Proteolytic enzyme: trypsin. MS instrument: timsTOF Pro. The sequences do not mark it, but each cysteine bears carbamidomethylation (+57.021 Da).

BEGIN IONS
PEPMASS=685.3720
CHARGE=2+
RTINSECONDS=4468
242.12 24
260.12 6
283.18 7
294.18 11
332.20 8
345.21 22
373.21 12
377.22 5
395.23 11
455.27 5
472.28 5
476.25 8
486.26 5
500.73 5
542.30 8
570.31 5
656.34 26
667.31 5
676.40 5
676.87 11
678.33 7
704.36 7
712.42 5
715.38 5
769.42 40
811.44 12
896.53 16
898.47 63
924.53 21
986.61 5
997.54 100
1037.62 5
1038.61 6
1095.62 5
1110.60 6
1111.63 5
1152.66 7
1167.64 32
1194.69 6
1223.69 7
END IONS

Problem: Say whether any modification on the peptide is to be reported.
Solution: None.

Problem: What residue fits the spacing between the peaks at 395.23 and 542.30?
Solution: The observed gap, 147.07, agrees with the residue mass of phenylalanine (F), 147.07.

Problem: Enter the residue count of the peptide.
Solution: Its length is 12 residues.

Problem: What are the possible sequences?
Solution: TTGIVEINFTFK
Posterior probability: 0.99
Lower-ranked matches: none

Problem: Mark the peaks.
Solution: 242.12 -> b3-H2O | 260.12 -> b3 | 294.18 -> y2 | 345.21 -> a4 | 373.21 -> b4 | 377.22 -> y3-H2O | 395.23 -> y3 | 472.28 -> b5 | 476.25 -> internal INFT | 542.30 -> y4 | 656.34 -> y5 | 769.42 -> y6 | 898.47 -> y7 | 997.54 -> y8 | 1167.64 -> y10

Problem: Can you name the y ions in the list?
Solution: y2, y3, y4, y5, y6, y7, y8 and y10.

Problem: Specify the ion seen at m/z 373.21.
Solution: It is b4 at m/z 373.21: the first 4 residues (TTGI), charge 1+.

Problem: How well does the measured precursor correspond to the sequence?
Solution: Calculated m/z 685.3717 implies an error of +0.4 ppm.

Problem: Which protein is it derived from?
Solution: Guanine nucleotide-binding protein G(O) subunit alpha (XAT740_LOCUS38743, A0A815S382, Adineta ricciae), residues 206 to 217 (other genes whose proteins hold it: 13).